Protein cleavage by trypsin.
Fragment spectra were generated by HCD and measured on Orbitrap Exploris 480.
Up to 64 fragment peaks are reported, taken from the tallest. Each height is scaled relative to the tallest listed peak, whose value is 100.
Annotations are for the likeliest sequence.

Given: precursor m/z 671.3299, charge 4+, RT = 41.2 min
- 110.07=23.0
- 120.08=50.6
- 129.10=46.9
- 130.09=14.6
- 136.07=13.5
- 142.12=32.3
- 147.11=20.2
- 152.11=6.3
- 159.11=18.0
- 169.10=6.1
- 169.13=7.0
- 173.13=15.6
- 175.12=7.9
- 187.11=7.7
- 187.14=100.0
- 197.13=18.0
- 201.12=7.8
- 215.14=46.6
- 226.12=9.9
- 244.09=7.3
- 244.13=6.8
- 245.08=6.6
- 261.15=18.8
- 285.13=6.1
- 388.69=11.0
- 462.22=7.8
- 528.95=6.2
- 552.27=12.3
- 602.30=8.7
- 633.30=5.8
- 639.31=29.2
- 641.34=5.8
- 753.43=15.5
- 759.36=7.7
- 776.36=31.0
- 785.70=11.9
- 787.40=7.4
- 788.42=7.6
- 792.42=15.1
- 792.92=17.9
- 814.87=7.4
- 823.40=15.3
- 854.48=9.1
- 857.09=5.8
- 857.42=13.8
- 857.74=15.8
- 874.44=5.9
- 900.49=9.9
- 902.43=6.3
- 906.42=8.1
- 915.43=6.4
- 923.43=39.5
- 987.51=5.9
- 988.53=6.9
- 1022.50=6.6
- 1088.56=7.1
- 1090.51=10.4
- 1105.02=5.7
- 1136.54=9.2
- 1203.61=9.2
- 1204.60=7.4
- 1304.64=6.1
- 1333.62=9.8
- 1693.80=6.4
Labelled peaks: {"110.07": "imm. H", "120.08": "imm. F", "129.10": "y1-H2O", "130.09": "y1-NH3", "136.07": "imm. Y", "147.11": "y1", "187.14": "a2", "197.13": "b2-H2O", "215.14": "b2", "244.09": "internal EN", "244.13": "y2-NH3", "245.08": "internal DE", "261.15": "y2", "285.13": "internal FH", "388.69": "y6(2+)", "462.22": "y7(2+)", "552.27": "y4", "633.30": "y10(2+)", "639.31": "y5", "776.36": "y6", "785.70": "y20(3+)", "823.40": "y21(3+)", "923.43": "y7", "1022.50": "y8", "1136.54": "y9"}
Assignment: ITIGIRPTDFSTDENVFHSYQNK
How sure: 99%
Chemical formula: C119H180N32O39
Calculated mass: 2681.3085 Da
Precursor mass error: -6.7 ppm
Matched intensity: 60%
Bond coverage: 11 of 22